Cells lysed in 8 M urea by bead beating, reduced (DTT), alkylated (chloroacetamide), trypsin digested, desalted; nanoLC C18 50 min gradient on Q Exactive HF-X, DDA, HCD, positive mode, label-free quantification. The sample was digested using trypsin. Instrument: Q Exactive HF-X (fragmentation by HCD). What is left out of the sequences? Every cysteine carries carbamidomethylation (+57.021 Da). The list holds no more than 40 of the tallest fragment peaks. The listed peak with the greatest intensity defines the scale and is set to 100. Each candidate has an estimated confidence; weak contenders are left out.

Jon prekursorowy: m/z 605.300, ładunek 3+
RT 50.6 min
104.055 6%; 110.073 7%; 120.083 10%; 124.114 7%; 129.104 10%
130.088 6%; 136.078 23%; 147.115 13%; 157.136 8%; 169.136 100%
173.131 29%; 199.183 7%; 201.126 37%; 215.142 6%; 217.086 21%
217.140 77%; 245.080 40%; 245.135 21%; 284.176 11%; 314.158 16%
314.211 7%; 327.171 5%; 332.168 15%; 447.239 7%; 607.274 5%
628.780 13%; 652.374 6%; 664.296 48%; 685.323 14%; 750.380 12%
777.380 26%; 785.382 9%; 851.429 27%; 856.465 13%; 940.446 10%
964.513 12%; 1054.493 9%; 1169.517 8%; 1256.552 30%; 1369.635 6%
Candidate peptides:
1. LMSLISDNYIGCYHK, probability 0.99
PTMs: only the fixed ones
Calculated mass: 1812.8539 Da
Cleavages seen: 13 of 14
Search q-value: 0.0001
Source protein: Deoxyguanosinetriphosphate triphosphohydrolase (RAK27_15375, A0AAW9K611)
Location: 410-424
Protein's organism: Carnobacterium maltaromaticum
Measured neutral mass: 1812.878 Da
What each peak is: 217.140 a2, 664.296 y5, 201.126 internal-SL, 1256.552 y10, 173.131 internal-SL-CO, 777.380 y6, 136.078 immonium Y, 245.135 b2, 314.158 b3-H2O, 332.168 b3, 685.323 y11++, 147.115 y1, 628.780 y10++, 284.176 y2, 129.104 y1-H2O, 940.446 y7, 785.382 y13++, 1054.493 y8, 1169.517 y9, 314.211 internal-SLI, 110.073 immonium H, 447.239 y3, 130.088 y1-NH3, 104.055 immonium M, 1369.635 y11, 607.274 y4